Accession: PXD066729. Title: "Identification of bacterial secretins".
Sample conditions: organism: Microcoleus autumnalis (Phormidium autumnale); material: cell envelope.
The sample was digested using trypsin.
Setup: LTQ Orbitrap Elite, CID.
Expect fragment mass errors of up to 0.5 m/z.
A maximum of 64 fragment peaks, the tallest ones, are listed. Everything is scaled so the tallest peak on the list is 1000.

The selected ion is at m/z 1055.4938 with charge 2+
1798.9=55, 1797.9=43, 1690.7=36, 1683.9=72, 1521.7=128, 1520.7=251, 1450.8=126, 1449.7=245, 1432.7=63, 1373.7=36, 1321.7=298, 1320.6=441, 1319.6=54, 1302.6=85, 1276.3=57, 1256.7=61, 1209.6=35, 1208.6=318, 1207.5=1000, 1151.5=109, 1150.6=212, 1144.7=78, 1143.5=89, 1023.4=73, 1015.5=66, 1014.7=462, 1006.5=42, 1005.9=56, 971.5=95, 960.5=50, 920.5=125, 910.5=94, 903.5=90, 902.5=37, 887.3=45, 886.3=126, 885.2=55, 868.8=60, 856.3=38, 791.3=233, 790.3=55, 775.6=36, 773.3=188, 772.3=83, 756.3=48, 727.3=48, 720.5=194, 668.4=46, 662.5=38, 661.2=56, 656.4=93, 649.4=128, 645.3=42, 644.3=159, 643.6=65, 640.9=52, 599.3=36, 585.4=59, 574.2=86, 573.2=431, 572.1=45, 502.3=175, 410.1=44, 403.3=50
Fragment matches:
y3 +EVR 403.3
y4 +V 502.3
y5 +M(ox) 649.4
y6 +A 720.5
y7 +A 791.3
y8 +E 920.5
y10 +DD 1150.6
y11 +G 1207.5
y12 +L 1320.6
y13 +E 1449.7
y14 +A 1520.7
y16 +NY 1797.9
b7 790.3
b8 +L 903.5
b9 +G 960.5
b12 +DDE 1319.6
y8-18 902.5
y13-17 1432.7
b4-17 410.1
b5-17 573.2
b6-17 644.3
b7-18 772.3
b7-17 773.3
b8-17 886.3
b13-17 1373.7
b16-17 1690.7
y12-18 or b12-17 1302.6
b5-17+i 574.2
b6-17+i 645.3
b8-17+i 887.3
y10+i 1151.5
y11+i 1208.6
y12+i 1321.7
y13+i 1450.8
y14+i 1521.7
y16+i 1798.9
Suggested sequence: QALNYAELGDDEAAM(ox)VEVR 99%
Elemental formula: C88H140N24O34S
Calculated mass: 2108.9684 Da
Matched intensity: 74%
Backbone bonds with an ion: 12 of 18
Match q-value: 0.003
From protein: Lipoprotein (MXAN_5683, Q1D0K2)
Position in protein: 137-155